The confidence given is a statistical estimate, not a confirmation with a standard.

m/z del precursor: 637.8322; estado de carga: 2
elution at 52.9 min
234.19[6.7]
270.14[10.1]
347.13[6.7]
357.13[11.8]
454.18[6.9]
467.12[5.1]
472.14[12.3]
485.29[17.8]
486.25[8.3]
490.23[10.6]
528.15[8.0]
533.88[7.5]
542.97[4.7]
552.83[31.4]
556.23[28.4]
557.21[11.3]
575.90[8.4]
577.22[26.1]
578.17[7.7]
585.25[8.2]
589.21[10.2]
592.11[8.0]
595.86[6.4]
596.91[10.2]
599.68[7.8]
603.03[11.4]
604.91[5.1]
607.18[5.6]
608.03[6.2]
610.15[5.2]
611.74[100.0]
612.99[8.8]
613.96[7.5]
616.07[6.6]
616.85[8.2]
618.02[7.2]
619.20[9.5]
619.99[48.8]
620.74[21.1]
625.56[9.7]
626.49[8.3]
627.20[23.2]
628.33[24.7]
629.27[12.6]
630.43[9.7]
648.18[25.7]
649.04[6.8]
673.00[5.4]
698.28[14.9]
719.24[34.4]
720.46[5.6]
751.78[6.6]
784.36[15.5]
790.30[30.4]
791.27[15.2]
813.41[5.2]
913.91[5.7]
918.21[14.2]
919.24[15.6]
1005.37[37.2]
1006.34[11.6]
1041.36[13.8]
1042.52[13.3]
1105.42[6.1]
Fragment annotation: 234.19: y2 +SK; 347.13: y3 +I; 577.22: y5 +DD; 648.18: y6 +A; 719.24: y7 +A; 790.30: y8 +A; 918.21: y10 +GA; 1005.37: y11 +S; 552.83: y12²⁺ +V; 270.14: b3 +GLV; 357.13: b4 +S; 485.29: b6 +GA; 556.23: b7 +A; 627.20: b8 +A; 698.28: b9 +A; 813.41: b10 +D; 1041.36: b12 +DI; 467.12: b6-H2O; 557.21: b7 isotope; 578.17: y5 isotope; 649.04: y6 isotope; 791.27: y8 isotope; 1006.34: y11 isotope
Match: GLVSGAAAADDISK
Match confidence: 99%
Modified residues: none
Calculated monoisotopic mass: 1273.6514 Da
Error: -1.2 ppm
Bonds covered: 10 of 13
Source protein: Inorganic pyrophosphatase (PIBRA_LOCUS12151, A0A9P0TS24)
Protein positions: 279-292
Precursor neutral mass: 1273.650 Da

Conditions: The biological source of the sample is Pieris rapae rapae. Conditions of this sample: health: wild-caught adult male. The digest was prepared with trypsin. Run on Orbitrap Fusion Lumos, fragmented with CID. MS2 resolution: low (0.5 m/z tolerance).